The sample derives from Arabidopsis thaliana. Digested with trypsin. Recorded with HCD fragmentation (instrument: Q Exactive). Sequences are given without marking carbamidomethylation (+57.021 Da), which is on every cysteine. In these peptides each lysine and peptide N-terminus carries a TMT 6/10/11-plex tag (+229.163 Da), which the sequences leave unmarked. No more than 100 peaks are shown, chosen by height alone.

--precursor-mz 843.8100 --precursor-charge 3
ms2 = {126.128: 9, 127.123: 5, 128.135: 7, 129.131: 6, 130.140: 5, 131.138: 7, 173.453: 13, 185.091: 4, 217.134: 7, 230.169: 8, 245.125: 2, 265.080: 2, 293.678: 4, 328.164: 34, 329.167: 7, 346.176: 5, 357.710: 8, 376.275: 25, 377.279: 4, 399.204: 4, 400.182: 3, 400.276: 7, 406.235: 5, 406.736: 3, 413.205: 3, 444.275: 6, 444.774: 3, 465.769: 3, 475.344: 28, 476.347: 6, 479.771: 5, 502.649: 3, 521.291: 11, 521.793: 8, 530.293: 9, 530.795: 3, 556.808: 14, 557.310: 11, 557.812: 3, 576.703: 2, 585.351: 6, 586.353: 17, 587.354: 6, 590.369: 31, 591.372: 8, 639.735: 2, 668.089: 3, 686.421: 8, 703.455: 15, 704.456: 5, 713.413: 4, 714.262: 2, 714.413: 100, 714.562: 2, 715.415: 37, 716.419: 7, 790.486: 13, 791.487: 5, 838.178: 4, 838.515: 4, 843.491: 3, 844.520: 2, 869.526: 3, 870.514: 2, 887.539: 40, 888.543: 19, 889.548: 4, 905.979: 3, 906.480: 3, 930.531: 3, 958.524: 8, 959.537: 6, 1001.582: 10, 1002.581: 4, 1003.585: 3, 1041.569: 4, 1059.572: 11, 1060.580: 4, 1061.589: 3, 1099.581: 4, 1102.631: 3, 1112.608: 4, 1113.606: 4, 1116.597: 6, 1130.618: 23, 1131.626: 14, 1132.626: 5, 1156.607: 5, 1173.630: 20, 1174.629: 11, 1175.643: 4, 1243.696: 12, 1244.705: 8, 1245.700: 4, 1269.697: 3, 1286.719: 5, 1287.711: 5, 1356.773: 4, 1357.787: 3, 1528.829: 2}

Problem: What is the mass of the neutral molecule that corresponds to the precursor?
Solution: From (m/z − 1.00728) × 3 we get 2528.408 Da.

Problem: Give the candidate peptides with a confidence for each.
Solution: GLWQPFTALLGDNPSIDVK 0.99

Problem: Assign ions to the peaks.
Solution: b4 = 714.413 | y6 = 887.539 | b4 13C = 715.415 | int(PFT-H2O) = 328.164 | y3 = 590.369 | y2 = 475.344 | y1 = 376.275 | b8 = 1130.618 | y9 = 1173.630 | y6 13C = 888.543 | b3 = 586.353 | y4 = 703.455 | b8 13C = 1131.626 | y5 = 790.486 | b9 = 1243.696 | b7 = 1059.572 | y9 13C = 1174.629 | y7 = 1001.582 | int(PFTAL) = 530.293 | reporter ion = 126.128 | b6 = 958.524 | y3 13C = 591.372 | y4-NH3 = 686.421 | b9 13C = 1244.705 | whole tag = 230.169 | int(PFT-H2O) 13C = 329.167 | reporter ion = 131.138 | b2 = 400.276 | b4 13C2 = 716.419 | reporter ion = 128.135 | reporter ion = 129.131 | y8 = 1116.597 | y2 13C = 476.347 | y6++ = 444.275 | b3 13C = 587.354 | y5 13C = 791.487 | reporter ion = 130.140 | y4 13C = 704.456 | reporter ion = 127.123 | y10 = 1286.719 | int(PFT) = 346.176 | y9-NH3 = 1156.607 | b8 13C2 = 1132.626 | y10 13C = 1287.711 | int(PS) = 185.091 | b7 13C = 1060.580 | b10 = 1356.773 | b7-H2O = 1041.569 | b8-H2O = 1112.608 | b9 13C2 = 1245.700 | b8-H2O 13C = 1113.606 | y6 13C2 = 889.548 | y7 13C = 1002.581 | y8-NH3 = 1099.581 | y1 13C = 377.279 | b10 13C = 1357.787 | a8 = 1102.631 | int(PSID) = 413.205 | y6-H2O = 869.526 | y10-NH3 = 1269.697 | y6++ 13C = 444.774 | b7 13C2 = 1061.589 | y7 13C2 = 1003.585 | int(LGDN) = 400.182 | y6-NH3 = 870.514 | b12 = 1528.829

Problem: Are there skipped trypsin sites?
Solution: No missed sites.

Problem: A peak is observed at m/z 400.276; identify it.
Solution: m/z 400.276 is assigned as b2, that is, the first 2 residues (GL), charge 1+.

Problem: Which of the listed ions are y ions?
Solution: y1, y2, y3, y4, y5, y6, y7, y8, y9 and y10.

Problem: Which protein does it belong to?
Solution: ATP synthase subunit gamma, mitochondrial (ATPC, Q96250), residues 85 to 103 (shared; other genes: 2).